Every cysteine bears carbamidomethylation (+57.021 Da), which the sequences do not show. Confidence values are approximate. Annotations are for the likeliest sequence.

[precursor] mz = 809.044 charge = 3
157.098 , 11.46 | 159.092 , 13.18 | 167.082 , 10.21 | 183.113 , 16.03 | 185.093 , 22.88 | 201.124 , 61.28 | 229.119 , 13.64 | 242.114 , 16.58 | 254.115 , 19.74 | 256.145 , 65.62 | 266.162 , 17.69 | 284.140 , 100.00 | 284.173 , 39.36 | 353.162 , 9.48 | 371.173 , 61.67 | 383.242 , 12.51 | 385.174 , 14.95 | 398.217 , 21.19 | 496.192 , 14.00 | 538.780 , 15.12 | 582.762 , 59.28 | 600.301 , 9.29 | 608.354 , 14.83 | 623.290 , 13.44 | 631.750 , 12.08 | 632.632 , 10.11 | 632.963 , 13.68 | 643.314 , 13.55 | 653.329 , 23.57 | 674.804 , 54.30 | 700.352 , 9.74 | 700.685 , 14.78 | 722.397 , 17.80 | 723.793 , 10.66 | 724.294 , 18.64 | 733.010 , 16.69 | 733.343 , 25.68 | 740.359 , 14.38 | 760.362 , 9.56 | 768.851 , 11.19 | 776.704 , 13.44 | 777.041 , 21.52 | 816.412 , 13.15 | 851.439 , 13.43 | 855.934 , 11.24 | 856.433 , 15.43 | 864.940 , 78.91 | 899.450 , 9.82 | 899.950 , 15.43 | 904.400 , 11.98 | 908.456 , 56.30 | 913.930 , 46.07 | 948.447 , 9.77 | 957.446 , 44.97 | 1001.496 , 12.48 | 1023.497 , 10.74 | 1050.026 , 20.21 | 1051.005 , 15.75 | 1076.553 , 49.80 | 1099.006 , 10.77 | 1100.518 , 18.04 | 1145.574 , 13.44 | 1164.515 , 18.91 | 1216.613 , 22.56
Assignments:
284.173 y2
383.242 y3
608.354 y6
722.397 y7
851.439 y8
1076.553 y10
538.780 y10²⁺
913.930 y17²⁺
957.446 y18²⁺
1099.006 y20²⁺
733.010 y20³⁺
229.119 b2
266.162 y2-H2O
1145.574 y11-H3PO4
1216.613 y12-H3PO4
816.412 y16-H3PO4²⁺
864.940 y17-H3PO4²⁺
908.456 y18-H3PO4²⁺
948.447 y18-H2O²⁺
1001.496 y19-H3PO4²⁺
1050.026 y20-H3PO4²⁺
201.124 a2
157.098 SP-CO internal
167.082 SP-H2O internal
185.093 SP internal
256.145 PW-CO internal
284.140 PW internal
353.162 PWS-H2O internal
371.173 PWS internal
385.174 PSAE internal
623.290 PQENGP internal
159.092 imm W
733.343 y20³⁺+i
Putative IDs: {"EVPWSPSAEKAS[Phospho]PQENGPAVHK": "very high"}
Modifications: phosphorylation on S12
Monoisotopic mass: 2424.1111 Da
Matched intensity: 64%
Bonds covered: 9 of 21

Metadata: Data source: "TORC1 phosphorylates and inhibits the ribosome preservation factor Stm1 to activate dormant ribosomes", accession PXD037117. Species in the dataset: Saccharomyces cerevisiae and Homo sapiens. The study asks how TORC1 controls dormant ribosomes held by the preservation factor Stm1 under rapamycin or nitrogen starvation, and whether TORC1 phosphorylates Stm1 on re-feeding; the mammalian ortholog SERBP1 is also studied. Experimental condition: extract: phosphopeptides (Fe(III)-IMAC enrichment). Run on Orbitrap Fusion Lumos.